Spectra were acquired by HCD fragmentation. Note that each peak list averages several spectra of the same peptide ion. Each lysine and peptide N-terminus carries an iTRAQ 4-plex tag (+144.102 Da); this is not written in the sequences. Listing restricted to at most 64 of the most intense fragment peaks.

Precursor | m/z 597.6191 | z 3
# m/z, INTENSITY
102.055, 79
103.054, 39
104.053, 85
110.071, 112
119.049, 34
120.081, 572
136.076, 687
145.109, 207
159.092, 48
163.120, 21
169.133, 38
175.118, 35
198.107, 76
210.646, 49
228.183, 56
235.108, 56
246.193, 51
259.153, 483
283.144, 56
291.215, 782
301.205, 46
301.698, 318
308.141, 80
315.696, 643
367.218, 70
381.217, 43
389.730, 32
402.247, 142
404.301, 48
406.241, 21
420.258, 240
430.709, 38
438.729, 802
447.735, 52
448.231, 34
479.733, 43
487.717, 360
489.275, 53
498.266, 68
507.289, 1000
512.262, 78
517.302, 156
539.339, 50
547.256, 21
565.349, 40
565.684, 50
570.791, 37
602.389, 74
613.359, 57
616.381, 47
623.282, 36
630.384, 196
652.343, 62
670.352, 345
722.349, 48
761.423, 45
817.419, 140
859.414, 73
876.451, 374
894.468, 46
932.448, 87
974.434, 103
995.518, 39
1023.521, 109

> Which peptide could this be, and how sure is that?
RFS[+79.9663]IMDFYSEK
Match probability: 0.99

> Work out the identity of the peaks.
y1 (291.215); y2 (420.258); y3 (507.289); y4 (670.352); y5 (817.419); y6 (932.448); b3++ (308.141); b6 (974.434); b6++ (487.717); y2-H2O (402.247); y3-H2O (489.275); y4-H2O (652.343); b3-H3PO4 (517.302); b3-H3PO4++ (259.153); b4-H3PO4 (630.384); b4-H3PO4++ (315.696); b5-H3PO4 (761.423); b5-H3PO4++ (381.217); b6-H3PO4 (876.451); b6-H3PO4++ (438.729); b7-H3PO4 (1023.521); b7-H3PO4++ (512.262); immonium E (102.055); immonium M (104.053); immonium F (120.081); immonium Y (136.076); whole tag (145.109)